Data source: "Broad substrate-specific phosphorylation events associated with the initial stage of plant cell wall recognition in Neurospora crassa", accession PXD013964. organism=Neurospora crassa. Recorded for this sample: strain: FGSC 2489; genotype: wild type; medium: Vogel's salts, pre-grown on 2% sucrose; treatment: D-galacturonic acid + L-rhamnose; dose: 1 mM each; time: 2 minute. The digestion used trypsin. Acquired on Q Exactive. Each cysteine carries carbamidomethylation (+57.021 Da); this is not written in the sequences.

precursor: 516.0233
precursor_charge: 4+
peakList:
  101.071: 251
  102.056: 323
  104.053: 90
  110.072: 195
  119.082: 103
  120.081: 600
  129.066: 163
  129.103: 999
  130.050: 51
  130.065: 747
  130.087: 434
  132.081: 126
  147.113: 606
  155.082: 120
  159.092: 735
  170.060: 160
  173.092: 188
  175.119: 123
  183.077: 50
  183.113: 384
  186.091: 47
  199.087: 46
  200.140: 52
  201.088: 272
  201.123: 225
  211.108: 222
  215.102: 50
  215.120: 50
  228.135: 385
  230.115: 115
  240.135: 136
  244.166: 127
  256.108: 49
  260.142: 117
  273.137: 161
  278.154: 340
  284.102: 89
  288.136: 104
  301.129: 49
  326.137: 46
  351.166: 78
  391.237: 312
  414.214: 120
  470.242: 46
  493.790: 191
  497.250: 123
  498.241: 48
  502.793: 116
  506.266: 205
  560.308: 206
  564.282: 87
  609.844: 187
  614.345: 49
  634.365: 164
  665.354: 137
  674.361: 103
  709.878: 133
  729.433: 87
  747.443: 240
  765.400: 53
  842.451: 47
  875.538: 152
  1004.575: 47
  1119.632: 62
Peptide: LNWTQAEVDEKLKDIMK
Probability: 0.99
Elemental formula: C91H149N23O29S | Precursor mass error: +1.4 ppm | Order not fixed by the main ion series: L1-N2, T4-Q5
Identified fragments: 101.071 is Q immonium; 102.056 is E immonium; 104.053 is M immonium; 129.103 is y1-18; 130.087 is y1-17; 147.113 is y1; 159.092 is W immonium; 173.092 is internal AE-28; 183.077 is internal AE-18; 200.140 is a2; 201.088 is internal AE; 211.108 is b2-17; 215.102 is internal VD; 228.135 is b2; 230.115 is internal TQ; 260.142 is y2-18; 273.137 is internal NW-28; 278.154 is y2; 288.136 is internal WT; 301.129 is internal NW; 391.237 is y3; 414.214 is b3; 493.790 is y8-18^2+; 497.250 is b4-18; 498.241 is b4-17; 502.793 is y8^2+; 506.266 is y4; 560.308 is y9^2+; 609.844 is y10^2+; 634.365 is y5; 665.354 is y11-18^2+; 674.361 is y11^2+; 709.878 is y12^2+; 729.433 is y6-18; 747.443 is y6; 765.400 is y13-17^2+; 875.538 is y7; 1004.575 is y8